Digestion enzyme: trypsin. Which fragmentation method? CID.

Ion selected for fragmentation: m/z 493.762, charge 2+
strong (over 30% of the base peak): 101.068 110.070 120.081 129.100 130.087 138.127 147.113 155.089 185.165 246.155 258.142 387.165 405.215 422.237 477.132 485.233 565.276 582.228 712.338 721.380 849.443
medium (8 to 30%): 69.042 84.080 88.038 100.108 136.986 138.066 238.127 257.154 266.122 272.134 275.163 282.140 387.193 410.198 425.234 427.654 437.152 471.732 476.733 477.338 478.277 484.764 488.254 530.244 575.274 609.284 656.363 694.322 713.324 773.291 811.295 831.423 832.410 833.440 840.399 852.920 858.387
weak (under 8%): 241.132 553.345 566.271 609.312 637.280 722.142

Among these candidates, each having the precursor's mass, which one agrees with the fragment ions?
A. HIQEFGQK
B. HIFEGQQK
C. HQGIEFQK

Selected: C, HQGIEFQK.

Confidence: 90%
Peak assignments: Imm-K-NH3 = 84.080; Imm-H = 110.070; Imm-F = 120.081; y1-H2O = 129.100; y1-NH3 = 130.087; y1 = 147.113; a2 = 238.127; y2-NH3 = 258.142; b2 = 266.122; y3-NH3 = 405.215; y3 = 422.237; y7++ = 425.234; b5 = 565.276; b6-H2O = 694.322; b6 = 712.338; y6 = 721.380; y7-H2O = 831.423; y7-NH3 = 832.410; b7 = 840.399; y7 = 849.443